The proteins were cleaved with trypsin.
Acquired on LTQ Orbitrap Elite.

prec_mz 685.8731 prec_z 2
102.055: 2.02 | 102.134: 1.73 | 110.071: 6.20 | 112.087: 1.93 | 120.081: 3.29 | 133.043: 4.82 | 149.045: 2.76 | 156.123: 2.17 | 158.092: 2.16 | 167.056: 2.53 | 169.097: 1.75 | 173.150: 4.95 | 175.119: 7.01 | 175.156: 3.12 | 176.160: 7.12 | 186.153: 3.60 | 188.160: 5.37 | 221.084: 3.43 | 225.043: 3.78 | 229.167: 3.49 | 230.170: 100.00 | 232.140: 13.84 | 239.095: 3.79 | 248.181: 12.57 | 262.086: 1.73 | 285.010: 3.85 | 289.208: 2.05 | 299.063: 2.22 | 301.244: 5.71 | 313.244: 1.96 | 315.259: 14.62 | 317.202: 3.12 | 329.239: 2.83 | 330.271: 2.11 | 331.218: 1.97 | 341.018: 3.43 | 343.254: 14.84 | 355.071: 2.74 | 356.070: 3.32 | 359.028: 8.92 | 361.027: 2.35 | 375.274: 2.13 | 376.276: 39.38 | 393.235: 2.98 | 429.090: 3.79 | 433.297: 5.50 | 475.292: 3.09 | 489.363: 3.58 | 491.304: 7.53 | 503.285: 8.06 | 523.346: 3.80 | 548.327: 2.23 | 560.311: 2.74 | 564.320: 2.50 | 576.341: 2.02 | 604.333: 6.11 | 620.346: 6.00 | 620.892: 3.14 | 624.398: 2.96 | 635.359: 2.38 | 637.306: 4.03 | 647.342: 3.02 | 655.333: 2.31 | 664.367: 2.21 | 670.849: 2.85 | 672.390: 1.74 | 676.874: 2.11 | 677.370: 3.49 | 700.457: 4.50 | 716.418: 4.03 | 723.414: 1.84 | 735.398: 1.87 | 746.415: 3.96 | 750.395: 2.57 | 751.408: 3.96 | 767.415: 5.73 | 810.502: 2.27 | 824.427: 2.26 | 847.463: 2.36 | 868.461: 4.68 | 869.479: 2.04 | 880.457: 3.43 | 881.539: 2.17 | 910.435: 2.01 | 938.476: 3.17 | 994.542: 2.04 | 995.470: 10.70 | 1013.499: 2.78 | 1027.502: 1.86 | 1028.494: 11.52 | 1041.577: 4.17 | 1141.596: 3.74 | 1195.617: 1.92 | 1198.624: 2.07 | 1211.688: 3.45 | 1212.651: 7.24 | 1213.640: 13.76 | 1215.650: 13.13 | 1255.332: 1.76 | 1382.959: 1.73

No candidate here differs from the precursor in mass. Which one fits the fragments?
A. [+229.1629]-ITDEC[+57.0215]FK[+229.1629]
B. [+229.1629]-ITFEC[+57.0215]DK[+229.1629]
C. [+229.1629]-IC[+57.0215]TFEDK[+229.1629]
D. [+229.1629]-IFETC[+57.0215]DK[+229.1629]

It's C: [+229.1629]-IC[+57.0215]TFEDK[+229.1629]. How many b and y ions does each candidate match? 5 for A, 6 for B, 11 for C and 6 for D.

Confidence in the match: 99%
Labelled peaks: 102.06 = imm E, 120.08 = imm F, 133.04 = imm C(cam), 230.17 = cleaved tag, 315.26 = a1, 343.25 = b1, 376.28 = y1, 475.29 = a2, 491.30 = y2, 503.29 = b2, 576.34 = a3, 604.33 = b3, 620.35 = y3, 676.87 = parent-18^2, 677.37 = parent-18^2 iso1, 750.40 = y4-17, 751.41 = b4, 767.42 = y4, 868.46 = y5, 995.47 = b6, 1028.49 = y6